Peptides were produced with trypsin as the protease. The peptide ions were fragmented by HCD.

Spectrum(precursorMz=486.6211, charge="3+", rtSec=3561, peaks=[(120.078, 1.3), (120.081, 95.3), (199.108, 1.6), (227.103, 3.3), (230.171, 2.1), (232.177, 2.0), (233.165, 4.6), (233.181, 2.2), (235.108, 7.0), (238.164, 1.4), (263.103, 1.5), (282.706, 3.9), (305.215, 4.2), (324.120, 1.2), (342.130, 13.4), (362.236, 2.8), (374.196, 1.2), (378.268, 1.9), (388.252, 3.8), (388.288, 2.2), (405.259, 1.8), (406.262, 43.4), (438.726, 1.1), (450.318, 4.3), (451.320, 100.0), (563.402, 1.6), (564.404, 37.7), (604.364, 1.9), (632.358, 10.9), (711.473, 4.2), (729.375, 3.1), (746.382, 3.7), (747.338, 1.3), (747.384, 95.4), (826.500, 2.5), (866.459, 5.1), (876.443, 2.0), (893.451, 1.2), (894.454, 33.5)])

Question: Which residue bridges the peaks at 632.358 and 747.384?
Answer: Gap 115.026: aspartate (D), residue mass 115.027.

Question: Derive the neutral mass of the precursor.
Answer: 1456.841 Da. Working: subtract the proton mass 1.00728 from the m/z, then multiply by 3.

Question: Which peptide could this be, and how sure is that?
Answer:
1. (tmtpro)-TPEDFLK(tmtpro) (very high, 99%)

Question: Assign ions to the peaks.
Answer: Imm-F 120.081, int(PE-28) 199.108, int(PE) 227.103, int(DF-28) 235.108, int(DF) 263.103, y2^2+ 282.706, cleaved tag 305.215, int(PED-18) 324.120, int(PED) 342.130, a1 378.268, b1 406.262, y1 451.320, y2 564.404, a3 604.364, b3 632.358, y3 711.473, b4-18 729.375, b4 747.384, y4 826.500, a5 866.459, b5-18 876.443, b5 894.454